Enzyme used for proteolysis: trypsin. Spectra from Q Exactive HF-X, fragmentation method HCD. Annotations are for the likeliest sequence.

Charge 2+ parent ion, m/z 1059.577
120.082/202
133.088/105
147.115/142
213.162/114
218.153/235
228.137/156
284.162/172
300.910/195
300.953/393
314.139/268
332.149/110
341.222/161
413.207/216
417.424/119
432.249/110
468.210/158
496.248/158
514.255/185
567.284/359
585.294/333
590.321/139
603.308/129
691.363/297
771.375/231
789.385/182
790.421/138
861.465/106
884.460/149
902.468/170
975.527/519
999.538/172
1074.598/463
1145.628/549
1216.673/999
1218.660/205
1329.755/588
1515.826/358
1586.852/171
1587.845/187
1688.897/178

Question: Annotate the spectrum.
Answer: 147.115: y1; 218.153: y2; 432.249: y4; 590.321: y6; 691.363: y7; 790.421: y8; 861.465: y9; 975.527: y10; 1074.598: y11; 1145.628: y12; 1216.673: y13; 1329.755: y14; 1515.826: y15; 1586.852: y16; 332.149: b3; 603.308: b6; 789.385: b7; 902.468: b8; 314.139: b3-H2O; 413.207: b4-H2O; 514.255: b5-H2O; 585.294: b6-H2O; 771.375: b7-H2O; 884.460: b8-H2O; 1587.845: y16 isotope

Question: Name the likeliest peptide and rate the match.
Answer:
- ETTVTAWIAAVNAVTSADVAK: 90%

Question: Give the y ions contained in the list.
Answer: y1, y2, y4, y6, y7, y8, y9, y10, y11, y12, y13, y14, y15 and y16.